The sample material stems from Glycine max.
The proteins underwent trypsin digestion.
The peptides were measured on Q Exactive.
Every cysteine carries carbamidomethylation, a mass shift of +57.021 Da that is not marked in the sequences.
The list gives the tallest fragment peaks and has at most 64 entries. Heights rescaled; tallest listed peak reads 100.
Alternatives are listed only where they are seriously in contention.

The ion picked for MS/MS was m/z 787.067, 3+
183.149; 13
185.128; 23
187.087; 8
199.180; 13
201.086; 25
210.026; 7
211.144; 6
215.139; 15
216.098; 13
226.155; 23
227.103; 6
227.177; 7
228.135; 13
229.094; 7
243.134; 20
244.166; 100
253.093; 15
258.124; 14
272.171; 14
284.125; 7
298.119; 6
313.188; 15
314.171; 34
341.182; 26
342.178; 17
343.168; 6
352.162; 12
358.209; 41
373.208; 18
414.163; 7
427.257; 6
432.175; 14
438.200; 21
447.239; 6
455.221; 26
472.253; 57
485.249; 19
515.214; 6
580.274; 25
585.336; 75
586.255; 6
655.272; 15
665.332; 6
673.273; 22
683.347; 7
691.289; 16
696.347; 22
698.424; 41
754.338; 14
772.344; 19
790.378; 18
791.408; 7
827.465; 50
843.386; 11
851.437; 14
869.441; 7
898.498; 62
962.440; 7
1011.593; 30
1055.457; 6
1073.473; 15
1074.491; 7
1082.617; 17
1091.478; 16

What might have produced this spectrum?
SAGTDSTAVATEWALAELINNPK [firm]

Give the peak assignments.
244.166 (y(2)+ +PK), 358.209 (y(3)+ +N), 472.253 (y(4)+ +N), 585.336 (y(5)+ +I), 698.424 (y(6)+ +L), 827.465 (y(7)+ +E), 898.498 (y(8)+ +A), 1011.593 (y(9)+ +L), 1082.617 (y(10)+ +A), 216.098 (b(3)+ +SAG), 432.175 (b(5)+ +TD), 691.289 (b(8)+ +STA), 962.440 (b(11)+ +VAT), 1091.478 (b(12)+ +E), 226.155 (y(2)-H2O+), 341.182 (y(3)-NH3+), 455.221 (y(4)-NH3+), 414.163 (b(5)-H2O+), 673.273 (b(8)-H2O+), 772.344 (b(9)-H2O+), 843.386 (b(10)-H2O+), 1073.473 (b(12)-H2O+), 185.128 (internal AL), 199.180 (internal LI-CO), 201.086 (internal AE), 215.139 (internal EL-CO), 227.177 (internal LI), 228.135 (internal IN), 229.094 (internal NN), 243.134 (internal EL), 258.124 (internal WA), 314.171 (internal LAE), 342.178 (internal INN), 427.257 (internal LAEL)